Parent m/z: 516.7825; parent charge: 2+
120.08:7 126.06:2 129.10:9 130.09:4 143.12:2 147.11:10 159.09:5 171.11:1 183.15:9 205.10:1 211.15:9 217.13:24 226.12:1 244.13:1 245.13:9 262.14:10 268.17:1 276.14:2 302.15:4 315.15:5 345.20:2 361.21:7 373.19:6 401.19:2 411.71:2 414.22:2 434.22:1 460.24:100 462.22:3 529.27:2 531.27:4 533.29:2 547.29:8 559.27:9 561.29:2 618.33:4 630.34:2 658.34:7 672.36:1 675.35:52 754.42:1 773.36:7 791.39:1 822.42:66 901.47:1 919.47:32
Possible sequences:
- IPFGAWVDK: near certain
PTMs: none | Explained intensity: 93% | Backbone bonds with an ion: 8 of 8 | Protein: Major facilitator super MFS 1 (DEACI_1354, A0A8S0WX38) | Taxon: Acididesulfobacillus acetoxydans | Order taken from the database: none
Peaks accounted for: 120.08 imm(F) | 129.10 y1-H2O | 130.09 y1-NH3 | 147.11 y1 | 159.09 imm(W) | 183.15 a2 | 205.10 int FG | 211.15 b2 | 217.13 int PF-CO | 244.13 y2-H2O | 245.13 int PF | 262.14 y2 | 276.14 int FGA | 302.15 int PFG | 315.15 int GAW | 361.21 y3 | 373.19 int PFGA | 401.19 int WVD | 411.71 y7^2 | 414.22 int GAWV | 460.24 y8^2 | 462.22 int FGAW | 547.29 y4 | 559.27 int PFGAW | 618.33 y5 | 658.34 int PFGAWV | 672.36 b6 | 675.35 y6 | 822.42 y7 | 919.47 y8

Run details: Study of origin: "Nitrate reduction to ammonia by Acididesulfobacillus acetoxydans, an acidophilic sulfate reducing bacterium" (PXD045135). The sample derives from Acididesulfobacillus acetoxydans. Experimental condition: strain: DSM 29876; material: cells; medium: anoxic basal medium with glycerol and yeast extract; time: mid-exponential phase; treatment: nitrate as electron acceptor (20 mM nitrate). Enzyme used for proteolysis: trypsin. Data were collected with HCD fragmentation on Orbitrap Exploris 480.